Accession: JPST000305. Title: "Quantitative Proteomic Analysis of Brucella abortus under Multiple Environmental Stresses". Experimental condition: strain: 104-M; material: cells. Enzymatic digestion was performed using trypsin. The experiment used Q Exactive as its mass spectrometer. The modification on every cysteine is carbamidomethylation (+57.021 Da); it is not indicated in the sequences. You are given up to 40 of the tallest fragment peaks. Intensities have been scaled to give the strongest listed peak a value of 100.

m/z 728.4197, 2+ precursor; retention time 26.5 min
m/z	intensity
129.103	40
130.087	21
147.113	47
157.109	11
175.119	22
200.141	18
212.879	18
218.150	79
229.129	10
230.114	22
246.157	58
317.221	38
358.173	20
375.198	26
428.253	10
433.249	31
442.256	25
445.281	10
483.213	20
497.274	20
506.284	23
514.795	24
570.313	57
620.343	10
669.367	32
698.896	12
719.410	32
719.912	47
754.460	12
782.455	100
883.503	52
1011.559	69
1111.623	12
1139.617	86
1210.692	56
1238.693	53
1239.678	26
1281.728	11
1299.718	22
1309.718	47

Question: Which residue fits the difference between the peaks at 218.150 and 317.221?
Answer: The gap equals 99.071 and corresponds to valine (V), which has a residue mass of 99.068.

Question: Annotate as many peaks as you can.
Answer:
147.11	y1
218.15	y2
317.22	y3
445.28	y4
1299.72	y13
669.37	b7
782.46	b8
883.50	b9
442.26	b9^2
1011.56	b10
506.28	b10^2
1139.62	b11
570.31	b11^2
1238.69	b12
1309.72	b13
129.10	y1-H2O
130.09	y1-NH3
200.14	y2-H2O
428.25	y4-NH3
514.80	y10-H2O^2
1281.73	y13-H2O
433.25	b9-H2O^2
497.27	b10-H2O^2
754.46	a8
1111.62	a11
1210.69	a12
719.41	prec-H2O^2
719.91	prec-NH3^2
230.11	int(TQ)
358.17	int(TQQ)

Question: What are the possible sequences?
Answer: RPVGASTITQQVAK
Confidence: near certain